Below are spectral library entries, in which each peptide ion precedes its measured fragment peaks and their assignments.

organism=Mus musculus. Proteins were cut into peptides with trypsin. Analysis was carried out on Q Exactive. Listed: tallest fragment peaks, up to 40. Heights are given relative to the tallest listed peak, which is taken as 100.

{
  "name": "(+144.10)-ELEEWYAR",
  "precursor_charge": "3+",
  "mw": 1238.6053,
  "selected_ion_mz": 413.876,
  "peakList": {"102.055": [18, "immonium E"], "110.071": 10, "120.081": 19, "130.050": 6, "130.065": 15, "132.081": 12, "136.076": [52, "immonium Y"], "145.108": [20, "tag ion"], "158.092": [19, "y1-NH3+"], "159.092": [100, "immonium W"], "170.060": 15, "175.119": [59, "y1+"], "187.087": 11, "201.123": 8, "207.113": [11, "internal-YA-CO"], "211.144": 5, "229.129": [18, "y2-NH3+"], "235.107": [7, "internal-YA"], "244.093": 5, "244.177": 8, "246.156": [62, "y2+"], "274.152": [46, "b1+"], "288.203": 8, "291.215": 25, "301.198": 7, "322.155": 6, "348.236": 29, "359.241": [7, "a2+"], "384.196": 7, "386.288": 16, "387.236": [29, "b2+"], "392.193": [8, "y3-NH3+"], "404.298": 7, "409.219": [67, "y3+"], "461.320": 11, "488.282": [8, "a3+"], "506.272": 7, "516.278": [38, "b3+"], "595.299": [19, "y4+"], "645.322": [14, "b4+"]}
}
Posterior probability: 99%